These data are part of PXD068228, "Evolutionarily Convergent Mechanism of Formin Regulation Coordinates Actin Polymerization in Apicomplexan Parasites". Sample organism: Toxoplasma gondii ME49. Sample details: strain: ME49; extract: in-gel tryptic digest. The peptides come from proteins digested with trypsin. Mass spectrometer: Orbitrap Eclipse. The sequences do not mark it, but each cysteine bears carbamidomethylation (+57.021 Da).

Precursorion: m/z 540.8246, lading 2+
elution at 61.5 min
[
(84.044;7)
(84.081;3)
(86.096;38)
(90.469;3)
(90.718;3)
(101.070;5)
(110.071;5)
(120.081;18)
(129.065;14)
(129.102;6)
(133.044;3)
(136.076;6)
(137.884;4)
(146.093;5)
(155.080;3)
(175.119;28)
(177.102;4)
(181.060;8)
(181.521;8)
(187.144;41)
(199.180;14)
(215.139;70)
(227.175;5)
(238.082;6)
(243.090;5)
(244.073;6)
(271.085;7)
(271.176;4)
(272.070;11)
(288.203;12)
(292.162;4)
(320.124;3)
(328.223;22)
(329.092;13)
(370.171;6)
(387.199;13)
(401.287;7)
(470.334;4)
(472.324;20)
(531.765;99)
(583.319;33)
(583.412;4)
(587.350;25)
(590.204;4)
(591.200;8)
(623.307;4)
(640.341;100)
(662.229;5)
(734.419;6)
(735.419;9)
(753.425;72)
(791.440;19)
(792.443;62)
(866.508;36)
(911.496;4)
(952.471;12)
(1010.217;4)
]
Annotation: 175.119 [y1], 387.199 [y3], 583.319 [y5], 292.162 [y5^2+], 640.341 [y6], 753.425 [y7], 866.508 [y8], 215.139 [b2], 328.223 [b3], 370.171 [y3-17], 735.419 [y7-18], 187.144 [a2], 155.080 [int GP], 199.180 [int LI-28], 227.175 [int LI], 86.096 [L/I immonium]
Interpretation: TLIIGPVPDR
Confidence in the match: high, 99%
Mods: none | Elemental formula: C49H85N13O14 | Error: +0.7 ppm | Intensity explained: 52% | Backbone bonds with an ion: 6 of 9 | Protein: Protein FAM98A (TGME49_293230, A0A125YK91) | Precursor neutral mass: 1079.635 Da | Stretches of unproven order: T1-L2, P6-V7, P8-D9
Apparently also in the isolation window: QCGFDAILR, charge 2, m/z 540.27; its peaks: 288.203 [y2], 401.287 [y3], 472.324 [y4], 587.350 [y5], 734.419 [y6], 791.440 [y7]